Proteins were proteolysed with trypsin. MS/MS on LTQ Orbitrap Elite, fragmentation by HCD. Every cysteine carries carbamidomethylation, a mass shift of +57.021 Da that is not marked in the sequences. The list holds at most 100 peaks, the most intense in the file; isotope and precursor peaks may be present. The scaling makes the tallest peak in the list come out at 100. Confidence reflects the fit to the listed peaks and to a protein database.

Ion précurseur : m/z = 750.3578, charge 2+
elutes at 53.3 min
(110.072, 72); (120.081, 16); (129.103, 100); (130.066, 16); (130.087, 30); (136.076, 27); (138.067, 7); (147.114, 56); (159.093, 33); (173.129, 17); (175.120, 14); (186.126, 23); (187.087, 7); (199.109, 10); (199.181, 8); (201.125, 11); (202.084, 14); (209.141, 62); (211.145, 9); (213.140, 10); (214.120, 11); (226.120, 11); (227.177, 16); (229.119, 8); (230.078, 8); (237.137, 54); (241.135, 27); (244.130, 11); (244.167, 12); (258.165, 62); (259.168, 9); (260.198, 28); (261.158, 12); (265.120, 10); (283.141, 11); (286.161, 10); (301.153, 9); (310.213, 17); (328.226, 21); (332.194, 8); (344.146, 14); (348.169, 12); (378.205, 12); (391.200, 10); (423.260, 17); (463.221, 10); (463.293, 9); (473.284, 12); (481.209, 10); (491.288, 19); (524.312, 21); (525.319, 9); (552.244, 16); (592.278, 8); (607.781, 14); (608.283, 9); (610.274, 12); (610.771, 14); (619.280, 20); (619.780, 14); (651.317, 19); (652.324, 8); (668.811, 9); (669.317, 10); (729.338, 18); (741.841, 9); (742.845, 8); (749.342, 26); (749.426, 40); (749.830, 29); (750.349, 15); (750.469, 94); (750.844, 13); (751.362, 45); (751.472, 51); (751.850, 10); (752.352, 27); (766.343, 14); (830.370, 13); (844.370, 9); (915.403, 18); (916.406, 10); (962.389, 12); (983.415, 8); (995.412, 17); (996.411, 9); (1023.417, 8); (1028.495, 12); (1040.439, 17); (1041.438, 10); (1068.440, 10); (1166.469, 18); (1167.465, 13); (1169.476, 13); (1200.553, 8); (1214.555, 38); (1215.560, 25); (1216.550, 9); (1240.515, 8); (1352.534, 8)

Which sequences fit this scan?
WVGEIADHCEGVK - firm

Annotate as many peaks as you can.
129.103 -> y1-18, 110.072 -> H immonium, 258.165 -> a2, 147.114 -> y1, 1214.555 -> y11, 159.093 -> W immonium, 130.087 -> y1-17, 1215.560 -> y11 M+1, 915.403 -> y8, 729.338 -> y6, 750.349 -> prec(2+), 607.781 -> y11(2+), 750.844 -> prec(2+) M+1, 1028.495 -> y9, 916.406 -> y8 M+1, 259.168 -> a2 M+1, 608.283 -> y11(2+) M+1, 741.841 -> prec-17(2+), 844.370 -> y7, 592.278 -> y5

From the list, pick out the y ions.
y1, y5, y6, y7, y8, y9 and y11.